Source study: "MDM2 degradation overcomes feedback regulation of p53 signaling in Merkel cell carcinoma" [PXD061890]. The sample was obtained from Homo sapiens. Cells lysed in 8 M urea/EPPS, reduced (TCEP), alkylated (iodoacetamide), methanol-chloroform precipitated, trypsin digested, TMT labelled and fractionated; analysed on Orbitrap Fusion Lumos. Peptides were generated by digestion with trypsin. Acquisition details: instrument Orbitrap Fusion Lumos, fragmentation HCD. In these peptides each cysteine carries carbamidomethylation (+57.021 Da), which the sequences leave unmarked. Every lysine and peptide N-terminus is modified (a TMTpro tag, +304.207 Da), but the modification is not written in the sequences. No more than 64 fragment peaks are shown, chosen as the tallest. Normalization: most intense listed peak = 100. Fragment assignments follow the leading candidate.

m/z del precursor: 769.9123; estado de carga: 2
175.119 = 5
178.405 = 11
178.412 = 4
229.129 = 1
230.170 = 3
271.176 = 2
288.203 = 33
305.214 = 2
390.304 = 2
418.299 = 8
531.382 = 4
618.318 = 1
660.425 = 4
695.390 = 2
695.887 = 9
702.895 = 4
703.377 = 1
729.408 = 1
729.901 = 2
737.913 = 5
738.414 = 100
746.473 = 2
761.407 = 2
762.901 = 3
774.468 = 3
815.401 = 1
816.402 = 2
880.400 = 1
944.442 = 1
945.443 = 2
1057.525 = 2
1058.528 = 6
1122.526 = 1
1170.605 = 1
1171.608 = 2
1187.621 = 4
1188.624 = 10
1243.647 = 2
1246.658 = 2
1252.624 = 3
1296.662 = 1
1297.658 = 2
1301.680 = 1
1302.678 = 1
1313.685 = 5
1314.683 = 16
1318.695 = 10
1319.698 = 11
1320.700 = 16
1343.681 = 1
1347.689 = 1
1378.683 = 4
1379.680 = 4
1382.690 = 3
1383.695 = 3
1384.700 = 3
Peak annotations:
- y1, 175.12
- y2-NH3, 271.18
- y2, 288.20
- intact tag, 305.21
- a1, 390.30
- b1, 418.30
- b2, 531.38
- y5, 618.32
- b3, 660.43
- precursor-CH4SO++, 737.91
- a4, 746.47
- b4, 774.47
- y7-CH4SO, 815.40
- y8-CH4SO, 944.44
- y9-CH4SO, 1057.53
- b8-CH4SO, 1187.62
- b9-NH3, 1347.69
Ranking:
#1 LLENM[+15.9949]QSDLR	99%
Modified residues: oxidation on M5
Molecular formula: C58[13C]7H112N16[15N]2O22S
Calculated monoisotopic mass: 1537.8095 Da
Mass error: +0.4 ppm
Matched intensity: 23%